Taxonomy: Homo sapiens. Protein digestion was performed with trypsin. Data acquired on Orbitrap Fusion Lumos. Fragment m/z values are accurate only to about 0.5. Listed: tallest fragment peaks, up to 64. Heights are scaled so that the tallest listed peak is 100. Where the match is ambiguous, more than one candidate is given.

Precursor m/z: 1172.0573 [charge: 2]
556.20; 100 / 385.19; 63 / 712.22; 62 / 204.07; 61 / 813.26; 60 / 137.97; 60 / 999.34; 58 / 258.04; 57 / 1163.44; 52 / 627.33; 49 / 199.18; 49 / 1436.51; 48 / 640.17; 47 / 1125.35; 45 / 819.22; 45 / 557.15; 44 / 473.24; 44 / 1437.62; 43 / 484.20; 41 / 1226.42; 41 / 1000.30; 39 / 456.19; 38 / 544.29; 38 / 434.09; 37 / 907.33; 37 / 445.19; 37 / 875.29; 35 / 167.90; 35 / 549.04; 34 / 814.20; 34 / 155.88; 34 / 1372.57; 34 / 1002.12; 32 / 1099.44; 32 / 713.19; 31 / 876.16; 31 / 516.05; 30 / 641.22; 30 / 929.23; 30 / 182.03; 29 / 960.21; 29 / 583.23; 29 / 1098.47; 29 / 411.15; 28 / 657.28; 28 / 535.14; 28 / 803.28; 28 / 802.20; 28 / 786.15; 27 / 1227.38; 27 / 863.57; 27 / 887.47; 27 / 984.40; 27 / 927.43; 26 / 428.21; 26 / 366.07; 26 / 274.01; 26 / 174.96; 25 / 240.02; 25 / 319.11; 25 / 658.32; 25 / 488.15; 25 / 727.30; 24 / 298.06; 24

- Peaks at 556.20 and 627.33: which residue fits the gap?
  The spacing comes out at 71.13. That corresponds to alanine (A), residue mass 71.04.

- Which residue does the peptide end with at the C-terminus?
  R, arginine.

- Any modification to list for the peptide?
  Yes: oxidation on M15.

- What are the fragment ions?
  y1 174.96
b2-H2O 240.02
b2 258.04
y5 556.20
y5 isotope 557.15
b5-NH3 583.23
y6 627.33
b6-NH3 640.17
b6 657.28
b7-H2O 802.20
b7-NH3 803.28
y16-H2O++ 863.57
y8 875.29
b8 907.33
y17++ 929.23
b10-H2O 1099.44
y10 1125.35
y11 1226.42
y11 isotope 1227.38
y13 1436.51
y13 isotope 1437.62

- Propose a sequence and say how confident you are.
  WALDNGYSPITSYTM(ox)APVANR
Chance of being right: 99%
Other contenders: none

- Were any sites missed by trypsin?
  There are none.

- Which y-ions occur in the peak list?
  y1, y5, y6, y8, y10, y11, y13 and y17.

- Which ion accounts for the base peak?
  Peak at m/z 556.20, assigned y5: the last 5 residues (PVANR), charge 1+.